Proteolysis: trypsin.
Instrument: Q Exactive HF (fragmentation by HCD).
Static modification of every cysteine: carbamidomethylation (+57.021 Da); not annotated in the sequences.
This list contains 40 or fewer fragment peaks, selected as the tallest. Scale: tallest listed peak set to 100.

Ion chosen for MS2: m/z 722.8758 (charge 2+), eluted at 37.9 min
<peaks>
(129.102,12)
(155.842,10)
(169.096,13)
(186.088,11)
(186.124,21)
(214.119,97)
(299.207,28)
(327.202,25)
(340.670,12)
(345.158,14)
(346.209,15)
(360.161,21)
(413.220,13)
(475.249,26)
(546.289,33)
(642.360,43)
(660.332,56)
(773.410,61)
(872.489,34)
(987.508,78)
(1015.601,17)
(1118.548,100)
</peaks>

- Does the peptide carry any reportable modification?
  No modification to report.

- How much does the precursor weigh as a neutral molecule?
  Multiplying (m/z − 1.00728) by 2 gives a neutral mass of 1443.737 Da.

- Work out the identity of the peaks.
  y(1)-18 at 129.102, int(NA) at 186.088, a(3) at 186.124, b(3) at 214.119, a(4) at 299.207, b(4) at 327.202, y(3) at 346.209, int(IMD) at 360.161, y(4) at 475.249, y(5) at 546.289, y(6) at 660.332, y(7) at 773.410, y(8) at 872.489, y(9) at 987.508, y(10) at 1118.548

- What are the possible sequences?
  GGVIMDVINAEQAK, 0.99

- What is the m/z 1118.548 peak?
  The peak at m/z 1118.548 is assigned to y(10), which represents the last 10 residues (MDVINAEQAK), charge 1+.